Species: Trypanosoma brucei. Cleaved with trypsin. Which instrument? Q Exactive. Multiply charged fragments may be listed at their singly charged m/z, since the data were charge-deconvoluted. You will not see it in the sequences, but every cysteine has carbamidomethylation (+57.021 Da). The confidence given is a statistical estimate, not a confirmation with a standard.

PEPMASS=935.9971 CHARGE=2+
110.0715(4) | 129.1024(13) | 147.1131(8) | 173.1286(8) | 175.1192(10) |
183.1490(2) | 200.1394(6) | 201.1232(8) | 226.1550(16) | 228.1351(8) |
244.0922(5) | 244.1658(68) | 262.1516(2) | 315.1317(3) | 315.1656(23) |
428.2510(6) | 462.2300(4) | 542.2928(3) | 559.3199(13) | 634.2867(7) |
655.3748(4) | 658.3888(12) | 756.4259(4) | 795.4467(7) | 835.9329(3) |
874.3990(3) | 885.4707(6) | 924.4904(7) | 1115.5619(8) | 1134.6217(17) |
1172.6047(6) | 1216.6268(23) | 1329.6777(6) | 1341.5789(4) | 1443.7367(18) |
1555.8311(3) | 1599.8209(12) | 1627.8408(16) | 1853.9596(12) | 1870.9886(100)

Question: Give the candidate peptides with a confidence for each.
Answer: SLNINLTTEEREQVPK 99%

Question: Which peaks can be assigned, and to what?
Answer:
  129.1024 y1-H2O
  147.1131 y1
  173.1286 a2
  200.1394 LN-CO internal
  201.1232 b2
  226.1550 y2-H2O
  228.1351 LN internal
  244.1658 y2
  315.1656 b3
  428.2510 b4
  542.2928 b5
  655.3748 b6
  756.4259 b7
  835.9329 y14++
  885.4707 y7
  1115.5619 b10
  1216.6268 y10
  1329.6777 y11
  1443.7367 y12
  1627.8408 b14
  1870.9886 precursor

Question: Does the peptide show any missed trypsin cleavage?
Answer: The enzyme failed to cut after R11, giving a count of 1.

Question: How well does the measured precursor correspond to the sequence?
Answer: Against the calculated m/z of 935.9971, the error is 0.0 ppm.